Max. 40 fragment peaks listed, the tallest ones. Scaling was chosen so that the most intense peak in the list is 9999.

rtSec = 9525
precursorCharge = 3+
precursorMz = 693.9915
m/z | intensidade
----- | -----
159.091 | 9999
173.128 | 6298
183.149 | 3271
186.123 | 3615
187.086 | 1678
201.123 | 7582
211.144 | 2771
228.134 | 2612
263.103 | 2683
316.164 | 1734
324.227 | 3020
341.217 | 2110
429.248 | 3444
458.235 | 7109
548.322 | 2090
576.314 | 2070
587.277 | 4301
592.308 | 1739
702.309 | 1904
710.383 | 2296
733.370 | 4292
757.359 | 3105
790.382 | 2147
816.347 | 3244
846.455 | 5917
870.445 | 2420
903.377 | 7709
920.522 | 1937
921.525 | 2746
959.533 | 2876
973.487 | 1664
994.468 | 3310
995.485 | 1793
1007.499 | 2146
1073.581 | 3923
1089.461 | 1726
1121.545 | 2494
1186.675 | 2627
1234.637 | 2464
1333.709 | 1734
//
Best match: FPAFIWQTWSNDEGPER
Probability correct: 99%
Modified residues: none | Calculated monoisotopic mass: 2078.9486 Da | Precursor mass error: +1.9 ppm | Intensity explained: 35% | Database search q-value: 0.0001 | Source protein: Putative glycosyltransferase HOC1 (HOC1, P47124) | Species: Saccharomyces cerevisiae | Residues the ladder does not order: F1-A3, F4-I5, W6-T8, G14-R17
Marked peaks: y4 at 458.235, y5 at 587.277, y6 at 702.309, y7 at 816.347, y8 at 903.377, y9 at 1089.461, b3 at 316.164, b5 at 576.314, b8-H2O at 973.487, a5 at 548.322, PAFI internal at 429.248, imm. W at 159.091
Apparently also in the isolation window: FDYPILVINHLAQGYYR, charge 3, m/z 694.70; its peaks: b2 at 263.103, y6 at 757.359, y7 at 870.445, y8 at 1007.499, y9 at 1121.545, y10 at 1234.637

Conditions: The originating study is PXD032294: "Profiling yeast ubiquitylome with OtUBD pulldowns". The biological source of the sample is Saccharomyces cerevisiae. Sample conditions: material: whole cell lysate, affinity pulldown eluate; medium: YPD; time: mid-exponential phase. Enzyme: trypsin. Acquired on Q Exactive.